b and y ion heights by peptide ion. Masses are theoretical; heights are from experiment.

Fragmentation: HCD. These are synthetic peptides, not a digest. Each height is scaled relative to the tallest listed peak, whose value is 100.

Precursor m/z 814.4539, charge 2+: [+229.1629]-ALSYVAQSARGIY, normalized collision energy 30
301.207 100 b1
414.291 69 b2
501.323 48 b3
638.864 77 b10++
664.387 31 b4
666.357 27 y6
667.375 35 b11++
723.917 68 b12++
763.455 51 b5
794.416 20 y7
834.492 37 b6
865.453 60 y8
962.551 26 b7
964.521 18 y9
1214.616 46 y11
1327.700 38 y12

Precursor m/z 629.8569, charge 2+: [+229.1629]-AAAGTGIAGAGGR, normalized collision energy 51
175.119 59 y1
232.140 10 y2
289.162 15 y3
301.207 100 b1
360.199 11 y4
372.244 63 b2
417.220 15 y5
443.282 31 b3
488.258 13 y6
500.303 24 b4
601.342 23 y7
658.363 74 y8
759.411 3 y9
771.456 9 b7
816.432 5 y10
842.493 3 b8
887.469 5 y11
899.515 2 b9
958.506 3 y12

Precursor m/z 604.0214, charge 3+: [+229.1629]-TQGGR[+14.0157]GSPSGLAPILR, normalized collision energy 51
175.119 100 y1
249.674 1 y4++
288.203 13 y2
331.218 21 b1
372.222 3 b5++
401.287 4 y3
444.248 6 b7++
459.276 14 b2
498.340 18 y4
516.298 10 b3
536.291 6 b9++
564.802 25 b10++
569.377 9 y5
573.319 15 b4
621.344 10 b11++
656.862 2 b12++
682.461 2 y6
705.389 1 b13++
739.482 6 y7
826.515 6 y8
887.490 1 b7
923.567 6 y9
1010.599 1 y10
1067.621 3 y11
1128.596 6 b10

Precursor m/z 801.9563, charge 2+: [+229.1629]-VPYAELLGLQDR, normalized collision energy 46
175.119 100 y1
290.146 12 y2
329.239 82 b1
418.204 9 y3
426.291 4 b2
531.289 6 y4
588.310 17 y5
589.355 12 b3
660.392 15 b4
701.394 11 y6
789.434 27 b5
814.478 15 y7
902.518 6 b6
943.521 4 y8
1014.558 7 y9
1072.624 1 b8
1177.621 5 y10
1274.674 14 y11

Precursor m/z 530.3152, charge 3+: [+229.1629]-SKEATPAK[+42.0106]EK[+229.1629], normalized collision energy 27
323.192 4 b4++
338.216 6 y3++
373.716 11 b5++
376.276 12 y1
422.260 100 y5++
445.297 3 b2
457.761 4 b7++
472.784 7 y6++
505.318 24 y2
542.814 9 b8++
574.340 4 b3
607.335 2 b9++
645.377 9 b4
675.424 10 y3
746.425 44 b5
843.514 21 y5
914.514 2 b7

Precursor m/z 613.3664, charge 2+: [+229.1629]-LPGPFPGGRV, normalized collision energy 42
243.145 1 y5++
274.187 2 y2
331.209 1 y3
343.254 100 b1
365.206 1 y7++
388.230 2 y4
440.307 3 b2
442.243 2 y9++
485.283 28 y5
497.328 23 b3
554.827 2 b9++
632.352 4 y6
729.404 8 y7
741.450 14 b5
786.426 14 y8
883.478 90 y9

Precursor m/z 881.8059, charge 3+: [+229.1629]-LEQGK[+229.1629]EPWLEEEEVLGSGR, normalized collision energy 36
175.119 17 y1
232.140 6 y2
319.172 6 y3
343.254 27 b1
376.194 21 y4
472.297 27 b2
489.278 16 y5
507.821 23 b5++
572.342 100 b6++
588.346 26 y6
600.355 13 b3
620.869 16 b7++
657.377 5 b4
713.908 46 b8++
717.389 21 y7
750.870 3 y13++
770.450 31 b9++
834.972 28 b10++
846.432 21 y8
899.493 18 b11++
964.014 22 b12++
975.474 24 y9
994.020 3 y15++
1022.531 11 y16++
1028.536 41 b13++
1078.070 22 b14++
1086.560 15 y17++
1104.517 30 y10
1134.612 5 b15++
1143.677 10 b6
1151.082 15 y18++
1163.123 2 b16++
1206.639 1 b17++
1217.601 27 y11
1235.149 15 b18++
1403.680 6 y12
1500.733 41 y13
1629.776 5 y14

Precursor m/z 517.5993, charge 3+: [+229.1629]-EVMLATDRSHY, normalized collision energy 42
182.081 8 y1
319.140 9 y2
359.213 58 b1
406.172 3 y3
458.281 100 b2
562.273 9 y4
573.313 8 b8++
589.322 79 b3
616.829 2 b9++
677.300 5 y5
685.358 1 b10++
702.406 18 b4
773.443 6 b5
778.348 23 y6
849.385 23 y7
874.491 2 b6
962.469 7 y8
989.518 2 b7
1093.510 2 y9